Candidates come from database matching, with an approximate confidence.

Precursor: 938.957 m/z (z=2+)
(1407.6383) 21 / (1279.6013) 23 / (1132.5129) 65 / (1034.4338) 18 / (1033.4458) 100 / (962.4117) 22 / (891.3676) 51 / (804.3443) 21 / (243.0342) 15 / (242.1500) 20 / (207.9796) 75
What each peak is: 804.3443 y8 | 891.3676 y9 +S | 962.4117 y10 +A | 1033.4458 y11 +A | 1132.5129 y12 +V | 1407.6383 y14 +QF | 242.1500 b3 +AAV
Proposed sequence: AAVVEQFVAASGEDADAAR - 0.90
PTMs: none; Matched intensity: 70%; Bonds covered: 7 of 18; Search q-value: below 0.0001; Organism: Amycolatopsis mediterranei; Precursor neutral mass: 1875.899 Da

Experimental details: The material is from Amycolatopsis mediterranei S699. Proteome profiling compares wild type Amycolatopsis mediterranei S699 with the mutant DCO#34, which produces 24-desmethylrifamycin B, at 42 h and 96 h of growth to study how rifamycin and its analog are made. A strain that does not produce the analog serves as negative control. The sample was digested using trypsin. Analysis was carried out on Q Exactive.